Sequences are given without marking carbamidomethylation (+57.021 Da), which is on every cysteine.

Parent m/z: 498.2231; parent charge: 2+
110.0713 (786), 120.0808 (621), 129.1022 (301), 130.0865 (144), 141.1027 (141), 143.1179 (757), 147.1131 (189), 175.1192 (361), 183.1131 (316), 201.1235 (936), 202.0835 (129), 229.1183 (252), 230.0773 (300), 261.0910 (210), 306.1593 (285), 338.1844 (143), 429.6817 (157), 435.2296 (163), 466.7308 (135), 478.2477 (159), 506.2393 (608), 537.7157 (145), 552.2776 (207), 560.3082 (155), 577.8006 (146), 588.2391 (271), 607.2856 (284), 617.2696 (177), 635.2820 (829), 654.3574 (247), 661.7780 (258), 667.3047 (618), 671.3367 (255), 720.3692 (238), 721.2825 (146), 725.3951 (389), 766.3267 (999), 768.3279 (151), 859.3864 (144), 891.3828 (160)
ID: EVMEAEMR with an M+1 precursor, probable, 90%; or NDVDFTER, outside chance, 10%
Another sequence also explains some of the peaks.
Mods: none; Molecular formula: C39H67N11O15S2; Calculated monoisotopic mass: 993.4260 Da; Cleavages seen: 5 of 7; Neutral mass: 994.432 Da (M+1 peak); Order not shown by the fragments: E1-V2, A5-E6
What each peak is (best match):
175.1192: y1
306.1593: y2
506.2393: y4
635.2820: y5
766.3267: y6
229.1183: b2
617.2696: y5-18
201.1235: a2

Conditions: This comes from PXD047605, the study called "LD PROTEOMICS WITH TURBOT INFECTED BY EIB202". Biological source: Scophthalmus maximus. Liver homogenised in sucrose buffer, lipid droplets purified by ultracentrifugation and washing, proteins extracted; 4D label-free LC-MS/MS on Q Exactive HF. Recorded for this sample: material: liver lipid droplets; time: 48 hours post-injection; treatment: PBS injection (control). Proteolysis was carried out with trypsin. Instrument: Q Exactive HF (fragmentation by HCD).